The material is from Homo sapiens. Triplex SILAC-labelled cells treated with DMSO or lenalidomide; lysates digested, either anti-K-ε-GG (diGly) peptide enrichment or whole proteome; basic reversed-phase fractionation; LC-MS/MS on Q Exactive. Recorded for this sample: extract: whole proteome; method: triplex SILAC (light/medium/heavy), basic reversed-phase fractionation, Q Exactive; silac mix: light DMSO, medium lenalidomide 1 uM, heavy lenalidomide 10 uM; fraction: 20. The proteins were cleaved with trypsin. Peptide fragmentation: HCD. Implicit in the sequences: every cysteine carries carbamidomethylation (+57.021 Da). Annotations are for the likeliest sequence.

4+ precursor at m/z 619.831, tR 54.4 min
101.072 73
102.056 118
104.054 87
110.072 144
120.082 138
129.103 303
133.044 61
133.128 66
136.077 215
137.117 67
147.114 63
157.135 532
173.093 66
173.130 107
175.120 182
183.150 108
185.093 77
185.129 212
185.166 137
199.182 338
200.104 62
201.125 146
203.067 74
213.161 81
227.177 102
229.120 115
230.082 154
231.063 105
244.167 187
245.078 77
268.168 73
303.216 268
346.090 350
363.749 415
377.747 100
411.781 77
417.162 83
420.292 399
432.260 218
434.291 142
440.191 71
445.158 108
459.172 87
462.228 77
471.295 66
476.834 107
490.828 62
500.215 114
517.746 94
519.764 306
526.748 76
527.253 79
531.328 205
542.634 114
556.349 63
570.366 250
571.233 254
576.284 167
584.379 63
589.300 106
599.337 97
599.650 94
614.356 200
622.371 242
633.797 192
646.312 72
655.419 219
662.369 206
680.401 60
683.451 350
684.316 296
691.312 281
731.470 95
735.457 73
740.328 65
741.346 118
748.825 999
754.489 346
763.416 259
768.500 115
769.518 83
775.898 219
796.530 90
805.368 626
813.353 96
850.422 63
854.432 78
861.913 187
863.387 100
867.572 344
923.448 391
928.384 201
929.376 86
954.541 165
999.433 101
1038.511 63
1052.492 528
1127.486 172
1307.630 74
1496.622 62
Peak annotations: y1 +R at 175.120, y2 +K at 303.216, y3 +E at 432.260, y4 +V at 531.328, y5 +M at 662.369, y6 +T at 763.416, y7 +C at 923.448, y7++ at 462.228, y8 +E at 1052.492, y8++ at 526.748, y9++ +V at 576.284, y10++ +D at 633.797, y11++ +D at 691.312, y12++ +D at 748.825, y13++ +I at 805.368, y14++ +L at 861.913, b2 +AL at 185.129, b5 +KKD at 556.349, b6 +V at 655.419, b7 +V at 754.489, b7++ at 377.747, b8 +L at 867.572, b8++ at 434.291, b9++ +I at 490.828, y8-H2O++ at 517.746, a2 at 157.135, int(VL-CO) at 185.166, int(LI-CO) at 199.182, int(ID-CO) at 201.125, int(DD-CO) at 203.067, int(VL) at 213.161, int(LI) at 227.177, int(ID) at 229.120, int(DD) at 231.063, int(DDD) at 346.090, int(DDDV) at 445.158, int(IDDD) at 459.172, int(KKDV) at 471.295, E immonium at 102.056, M immonium at 104.054, C(cam) immonium at 133.044, y8++ iso1 at 527.253
Potential peptides:
- ALKKDVVLIDDDVECTMVEKR [very high]
Monoisotopic mass: 2475.2713 Da; Cleavages seen: 17 of 20; Protein: Protein kinase C delta type (PRKCD, Q05655); Residues: 379-399; Observed mass: 2475.295 Da; Order taken from the database: A1-L2, K3-D5